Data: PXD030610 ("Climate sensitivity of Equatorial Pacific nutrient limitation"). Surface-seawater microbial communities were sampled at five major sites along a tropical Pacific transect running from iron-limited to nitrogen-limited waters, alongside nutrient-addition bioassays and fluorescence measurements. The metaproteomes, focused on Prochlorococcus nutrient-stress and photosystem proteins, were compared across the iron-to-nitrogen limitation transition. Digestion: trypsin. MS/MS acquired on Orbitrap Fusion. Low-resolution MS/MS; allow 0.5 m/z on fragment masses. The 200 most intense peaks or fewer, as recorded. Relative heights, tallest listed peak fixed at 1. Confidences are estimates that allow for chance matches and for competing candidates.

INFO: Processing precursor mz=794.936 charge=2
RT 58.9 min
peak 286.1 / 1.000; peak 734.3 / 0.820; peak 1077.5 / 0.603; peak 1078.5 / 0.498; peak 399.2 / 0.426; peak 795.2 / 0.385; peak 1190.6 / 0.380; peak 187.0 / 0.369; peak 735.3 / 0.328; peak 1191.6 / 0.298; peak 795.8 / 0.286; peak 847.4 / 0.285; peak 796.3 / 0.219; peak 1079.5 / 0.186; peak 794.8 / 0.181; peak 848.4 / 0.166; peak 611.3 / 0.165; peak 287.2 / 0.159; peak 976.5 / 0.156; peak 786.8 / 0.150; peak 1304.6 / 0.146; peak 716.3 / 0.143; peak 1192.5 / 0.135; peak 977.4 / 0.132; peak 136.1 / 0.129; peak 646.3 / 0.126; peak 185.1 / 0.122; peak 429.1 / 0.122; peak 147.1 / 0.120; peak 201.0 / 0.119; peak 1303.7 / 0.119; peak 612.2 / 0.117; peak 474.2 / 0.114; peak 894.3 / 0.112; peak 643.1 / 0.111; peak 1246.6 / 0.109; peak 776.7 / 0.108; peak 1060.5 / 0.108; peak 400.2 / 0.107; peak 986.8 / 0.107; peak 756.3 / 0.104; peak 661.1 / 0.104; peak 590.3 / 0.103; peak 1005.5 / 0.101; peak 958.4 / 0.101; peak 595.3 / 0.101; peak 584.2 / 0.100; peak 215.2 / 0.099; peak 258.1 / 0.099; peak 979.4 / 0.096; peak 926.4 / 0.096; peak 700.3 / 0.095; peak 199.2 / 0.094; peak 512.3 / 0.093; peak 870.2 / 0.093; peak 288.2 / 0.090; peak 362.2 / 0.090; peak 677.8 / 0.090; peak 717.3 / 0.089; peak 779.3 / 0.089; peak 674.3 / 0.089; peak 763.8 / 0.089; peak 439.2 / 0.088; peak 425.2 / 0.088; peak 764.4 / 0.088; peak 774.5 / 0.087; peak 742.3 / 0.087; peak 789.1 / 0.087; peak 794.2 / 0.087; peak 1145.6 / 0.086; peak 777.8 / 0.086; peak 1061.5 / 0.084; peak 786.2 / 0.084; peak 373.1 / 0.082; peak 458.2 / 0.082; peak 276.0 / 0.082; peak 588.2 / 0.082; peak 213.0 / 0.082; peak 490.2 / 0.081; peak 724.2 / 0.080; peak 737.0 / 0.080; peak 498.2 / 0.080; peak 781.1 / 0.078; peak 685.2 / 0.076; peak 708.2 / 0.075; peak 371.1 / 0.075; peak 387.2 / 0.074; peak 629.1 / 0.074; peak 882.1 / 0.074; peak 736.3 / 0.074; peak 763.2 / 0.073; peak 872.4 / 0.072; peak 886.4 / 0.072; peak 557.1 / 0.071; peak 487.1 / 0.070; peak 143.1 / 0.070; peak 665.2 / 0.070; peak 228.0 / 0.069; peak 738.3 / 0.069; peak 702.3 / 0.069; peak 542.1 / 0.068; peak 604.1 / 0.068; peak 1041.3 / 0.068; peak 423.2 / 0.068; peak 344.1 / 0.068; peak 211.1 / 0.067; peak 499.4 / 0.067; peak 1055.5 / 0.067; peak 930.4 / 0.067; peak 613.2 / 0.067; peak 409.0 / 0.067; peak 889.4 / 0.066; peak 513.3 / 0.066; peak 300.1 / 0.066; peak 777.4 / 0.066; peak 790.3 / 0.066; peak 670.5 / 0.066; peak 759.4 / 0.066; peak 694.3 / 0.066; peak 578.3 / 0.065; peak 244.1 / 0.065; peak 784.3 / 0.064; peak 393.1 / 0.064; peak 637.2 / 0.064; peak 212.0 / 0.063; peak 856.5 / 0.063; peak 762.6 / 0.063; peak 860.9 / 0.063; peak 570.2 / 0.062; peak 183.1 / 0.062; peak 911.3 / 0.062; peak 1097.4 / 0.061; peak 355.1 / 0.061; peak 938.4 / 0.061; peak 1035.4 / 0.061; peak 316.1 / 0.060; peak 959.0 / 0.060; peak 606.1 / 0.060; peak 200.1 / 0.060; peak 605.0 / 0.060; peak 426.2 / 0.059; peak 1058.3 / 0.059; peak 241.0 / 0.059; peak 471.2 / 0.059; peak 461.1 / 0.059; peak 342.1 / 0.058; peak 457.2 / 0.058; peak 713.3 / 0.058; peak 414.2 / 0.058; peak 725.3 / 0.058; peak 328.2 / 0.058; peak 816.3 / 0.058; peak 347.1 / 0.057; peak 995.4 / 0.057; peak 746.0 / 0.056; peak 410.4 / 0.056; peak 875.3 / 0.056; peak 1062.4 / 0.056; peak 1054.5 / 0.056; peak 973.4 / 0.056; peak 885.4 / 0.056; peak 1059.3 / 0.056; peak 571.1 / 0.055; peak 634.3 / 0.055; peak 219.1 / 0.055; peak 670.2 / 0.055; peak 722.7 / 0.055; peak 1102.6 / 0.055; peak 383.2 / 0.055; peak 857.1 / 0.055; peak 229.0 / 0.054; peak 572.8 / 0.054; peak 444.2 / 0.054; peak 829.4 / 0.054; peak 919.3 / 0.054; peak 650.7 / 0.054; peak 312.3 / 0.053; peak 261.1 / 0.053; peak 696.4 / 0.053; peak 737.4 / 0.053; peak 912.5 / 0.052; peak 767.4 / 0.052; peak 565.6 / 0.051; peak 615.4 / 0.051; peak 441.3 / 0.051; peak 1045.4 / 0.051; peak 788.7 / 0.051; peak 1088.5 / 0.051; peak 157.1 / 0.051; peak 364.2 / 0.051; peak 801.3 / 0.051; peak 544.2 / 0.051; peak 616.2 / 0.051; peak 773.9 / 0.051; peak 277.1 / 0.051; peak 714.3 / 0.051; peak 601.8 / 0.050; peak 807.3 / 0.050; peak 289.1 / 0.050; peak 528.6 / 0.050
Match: DAVIITELPFQTNK 0.99
Molecular formula: C72H117N17O23
Theoretical neutral mass: 1587.8508 Da
Explained intensity: 33%
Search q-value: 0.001
Interpreted peaks: 286.1 is b3, 734.3 is y6, 1077.5 is y9, 1078.5 is y9+i, 399.2 is b4, 1190.6 is y10, 187.0 is b2, 735.3 is y6+i, 1191.6 is y10+i, 847.4 is y7, 848.4 is y7+i, 976.5 is y8, 716.3 is y6-H2O, 147.1 is y1, 1303.7 is y11, 1060.5 is y9-NH3, 400.2 is b4+i, 595.3 is b6-H2O, 258.1 is a3, 512.3 is b5, 362.2 is y3, 742.3 is b7, 1061.5 is y9-NH3+i, 490.2 is y4, 244.1 is y2-NH3, 637.2 is y5, 261.1 is y2